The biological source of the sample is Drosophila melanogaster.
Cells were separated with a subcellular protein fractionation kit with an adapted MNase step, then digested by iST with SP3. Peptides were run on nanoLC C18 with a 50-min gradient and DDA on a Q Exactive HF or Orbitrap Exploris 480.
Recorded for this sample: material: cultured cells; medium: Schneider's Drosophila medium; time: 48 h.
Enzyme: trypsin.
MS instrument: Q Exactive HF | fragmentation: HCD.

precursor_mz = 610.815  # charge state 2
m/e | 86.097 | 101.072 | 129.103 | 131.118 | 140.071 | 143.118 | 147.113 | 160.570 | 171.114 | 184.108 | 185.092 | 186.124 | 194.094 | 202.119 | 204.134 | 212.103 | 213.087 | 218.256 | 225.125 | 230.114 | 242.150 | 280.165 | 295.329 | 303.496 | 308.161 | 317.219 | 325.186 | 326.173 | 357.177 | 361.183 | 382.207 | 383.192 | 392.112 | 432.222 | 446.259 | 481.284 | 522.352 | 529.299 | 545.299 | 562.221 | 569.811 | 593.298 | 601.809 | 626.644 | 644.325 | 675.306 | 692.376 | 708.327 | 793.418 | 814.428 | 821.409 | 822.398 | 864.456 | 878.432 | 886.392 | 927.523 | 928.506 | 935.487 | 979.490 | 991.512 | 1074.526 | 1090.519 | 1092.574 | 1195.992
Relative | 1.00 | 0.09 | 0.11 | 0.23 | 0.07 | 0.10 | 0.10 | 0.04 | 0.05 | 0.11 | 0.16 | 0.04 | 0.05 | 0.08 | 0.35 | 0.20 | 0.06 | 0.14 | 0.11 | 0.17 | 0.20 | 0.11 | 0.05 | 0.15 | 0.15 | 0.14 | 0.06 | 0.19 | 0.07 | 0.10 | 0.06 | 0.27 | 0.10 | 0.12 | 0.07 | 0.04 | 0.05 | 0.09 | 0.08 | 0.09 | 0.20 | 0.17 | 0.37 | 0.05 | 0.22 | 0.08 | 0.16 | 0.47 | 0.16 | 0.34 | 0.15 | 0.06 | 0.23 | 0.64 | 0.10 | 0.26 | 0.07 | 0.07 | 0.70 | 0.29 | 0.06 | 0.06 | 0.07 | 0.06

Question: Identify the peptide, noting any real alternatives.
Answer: QTLGLDM[Oxidation]ELGK
Match probability: 99%
Runners-up: none in contention

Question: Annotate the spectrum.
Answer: 86.097 is imm. L/I; 101.072 is a1; 129.103 is y1-H2O; 143.118 is internal LG-CO; 147.113 is y1; 171.114 is internal LG; 186.124 is y2-H2O; 202.119 is a2; 204.134 is y2; 212.103 is b2-H2O; 213.087 is b2-NH3; 230.114 is b2; 317.219 is y3; 325.186 is b3-H2O; 326.173 is b3-NH3; 382.207 is b4-H2O; 383.192 is b4-NH3; 392.112 is internal DM[Oxidation]E; 446.259 is y4; 529.299 is y5-CH4SO; 593.298 is y5; 601.809 is prec-H2O^2; 644.325 is y6-CH4SO; 708.327 is y6; 814.428 is y8-CH4SO; 821.409 is y7; 878.432 is y8; 886.392 is b8-H2O; 927.523 is y9-CH4SO; 991.512 is y9; 1074.526 is b10; 1092.574 is y10

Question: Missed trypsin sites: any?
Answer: It has none.

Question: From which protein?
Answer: T-complex protein 1 subunit beta (CCT2, Q9W392), residues 474 to 484.

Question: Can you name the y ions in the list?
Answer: y1, y2, y3, y4, y5, y6, y7, y8, y9 and y10.

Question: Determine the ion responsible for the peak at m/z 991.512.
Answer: The peak at m/z 991.512 is the ion y9, which here means the last 9 residues (LGLDMELGK), charge 1+.